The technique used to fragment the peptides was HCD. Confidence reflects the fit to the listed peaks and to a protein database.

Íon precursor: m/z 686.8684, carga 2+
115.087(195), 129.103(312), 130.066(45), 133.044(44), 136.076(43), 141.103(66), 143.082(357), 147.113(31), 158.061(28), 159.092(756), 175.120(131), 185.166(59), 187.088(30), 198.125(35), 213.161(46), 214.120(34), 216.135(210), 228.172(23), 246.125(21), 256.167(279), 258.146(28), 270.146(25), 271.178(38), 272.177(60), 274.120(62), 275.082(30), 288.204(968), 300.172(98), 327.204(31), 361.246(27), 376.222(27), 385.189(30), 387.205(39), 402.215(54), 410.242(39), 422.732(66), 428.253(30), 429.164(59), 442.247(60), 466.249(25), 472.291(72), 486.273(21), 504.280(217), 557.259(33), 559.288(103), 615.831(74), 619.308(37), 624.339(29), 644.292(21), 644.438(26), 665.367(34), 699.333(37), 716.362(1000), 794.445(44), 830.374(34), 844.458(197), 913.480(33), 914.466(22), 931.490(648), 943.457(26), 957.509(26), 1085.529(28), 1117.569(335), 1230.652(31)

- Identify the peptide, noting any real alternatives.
  [+43.0058]-VLWSKPDTDLR 99%

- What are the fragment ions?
  716.362: y6
288.204: y2
159.092: imm(W)
931.490: y8
143.082: b1
1117.569: y9
256.167: b2
504.280: y4
216.135: int. SK
844.458: y7
115.087: a1
175.120: y1
559.288: y9++
300.172: int. LW
615.831: y10++
422.732: y7++
274.120: int. WS
272.177: int. LW-CO
442.247: b3
429.164: int. PDTD
402.215: int. WSK
387.205: int. LWS
271.178: y2-NH3
699.333: y6-NH3
619.308: y5
198.125: int. SK-H2O
913.480: y8-H2O
1230.652: y10
1085.529: b9
466.249: y8++
228.172: a2
914.466: y8-NH3
246.125: int. WS-CO
486.273: y4-H2O

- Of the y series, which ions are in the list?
  y1, y2, y4, y5, y6, y7, y8, y9 and y10.